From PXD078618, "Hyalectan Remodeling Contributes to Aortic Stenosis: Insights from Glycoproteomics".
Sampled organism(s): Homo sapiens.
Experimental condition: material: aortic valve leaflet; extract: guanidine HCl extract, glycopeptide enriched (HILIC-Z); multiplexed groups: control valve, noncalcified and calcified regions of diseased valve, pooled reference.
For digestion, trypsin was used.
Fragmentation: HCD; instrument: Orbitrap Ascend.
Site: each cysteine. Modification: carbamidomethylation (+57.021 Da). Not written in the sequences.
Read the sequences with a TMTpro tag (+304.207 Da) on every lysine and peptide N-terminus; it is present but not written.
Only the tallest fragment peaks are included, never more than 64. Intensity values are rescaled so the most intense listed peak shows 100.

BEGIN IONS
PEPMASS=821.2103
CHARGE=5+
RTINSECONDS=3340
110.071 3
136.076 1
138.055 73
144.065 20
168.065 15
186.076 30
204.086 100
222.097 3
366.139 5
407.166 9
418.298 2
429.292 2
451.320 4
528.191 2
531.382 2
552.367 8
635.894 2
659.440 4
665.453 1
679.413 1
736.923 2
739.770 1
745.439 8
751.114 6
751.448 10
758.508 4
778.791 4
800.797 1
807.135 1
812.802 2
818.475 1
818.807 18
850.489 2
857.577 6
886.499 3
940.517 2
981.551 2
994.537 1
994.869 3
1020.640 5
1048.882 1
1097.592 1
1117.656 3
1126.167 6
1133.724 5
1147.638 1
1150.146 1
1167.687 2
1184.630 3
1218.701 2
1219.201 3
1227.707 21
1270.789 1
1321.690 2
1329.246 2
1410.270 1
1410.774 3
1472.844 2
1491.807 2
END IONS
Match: unknown